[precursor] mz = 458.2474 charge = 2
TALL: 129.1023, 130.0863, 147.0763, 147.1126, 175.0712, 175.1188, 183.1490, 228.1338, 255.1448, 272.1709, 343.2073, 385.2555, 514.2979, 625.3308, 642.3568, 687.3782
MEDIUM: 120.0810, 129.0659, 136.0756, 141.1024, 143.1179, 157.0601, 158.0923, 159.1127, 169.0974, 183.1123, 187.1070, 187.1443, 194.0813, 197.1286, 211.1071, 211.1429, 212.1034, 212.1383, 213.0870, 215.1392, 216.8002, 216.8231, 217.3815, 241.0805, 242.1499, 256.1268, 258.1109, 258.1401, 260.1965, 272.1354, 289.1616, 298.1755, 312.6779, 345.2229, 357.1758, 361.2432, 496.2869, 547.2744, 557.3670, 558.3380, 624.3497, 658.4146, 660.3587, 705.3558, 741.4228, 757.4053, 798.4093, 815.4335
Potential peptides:
1. SSVQEIPR, probability 99%
PTMs: none
Monoisotopic mass: 914.4821 Da
Mass error: -2.1 ppm
Cleavages seen: 6 of 7
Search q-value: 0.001
Protein: F-box only protein 30 (Fbxo30, Q8BJL1)
Observed mass: 914.480 Da
Peak annotations:
- 147.0763: a2
- 157.0601: b2-H2O
- 158.0923: y1-NH3
- 159.1127: int. SV-CO
- 169.0974: int. SV-H2O
- 175.0712: b2
- 175.1188: y1
- 183.1490: int. IP-CO
- 187.1070: int. SV
- 211.1429: int. IP
- 228.1338: int. VQ
- 255.1448: y2-NH3
- 256.1268: b3-H2O
- 272.1709: y2
- 312.6779: y5-H2O++
- 357.1758: int. VQE
- 385.2555: y3
- 496.2869: y4-H2O
- 514.2979: y4
- 624.3497: y5-H2O
- 625.3308: y5-NH3
- 642.3568: y5
- 741.4228: y6

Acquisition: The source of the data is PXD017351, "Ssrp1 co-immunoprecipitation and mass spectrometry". Sample source (organism): Mus musculus. The sample: strain: E14 embryonic stem cells; material: cells; treatment: control: 3HA tag only (empty pCAG-3HA); extract: anti-HA immunoprecipitation. Cleaved with trypsin. The measurements used Q Exactive as the mass spectrometer and HCD for fragmentation.